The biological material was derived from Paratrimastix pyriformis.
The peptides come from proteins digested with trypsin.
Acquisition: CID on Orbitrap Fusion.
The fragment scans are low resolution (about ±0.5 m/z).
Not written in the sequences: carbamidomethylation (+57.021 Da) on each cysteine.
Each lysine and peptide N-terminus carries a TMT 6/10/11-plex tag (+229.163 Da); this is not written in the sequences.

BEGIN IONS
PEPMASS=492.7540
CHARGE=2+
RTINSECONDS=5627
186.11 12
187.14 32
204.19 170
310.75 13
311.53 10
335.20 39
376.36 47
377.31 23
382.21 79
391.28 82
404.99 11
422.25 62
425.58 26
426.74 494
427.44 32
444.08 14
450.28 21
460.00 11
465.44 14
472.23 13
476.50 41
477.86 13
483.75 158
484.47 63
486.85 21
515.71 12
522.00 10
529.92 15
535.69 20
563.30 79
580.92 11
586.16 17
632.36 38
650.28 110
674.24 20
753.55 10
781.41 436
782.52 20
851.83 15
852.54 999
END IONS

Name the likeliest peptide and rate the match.
* GYLSMAN (high)

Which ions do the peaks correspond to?
204.19 → y2 +AN
335.20 → y3 +M
450.28 → b2 +GY
563.30 → b3 +L
650.28 → b4 +S
781.41 → b5 +M
852.54 → b6 +A
187.14 → y2-NH3
632.36 → b4-H2O
483.75 → parent-H2O++
782.52 → b5 13C

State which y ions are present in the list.
y2 and y3.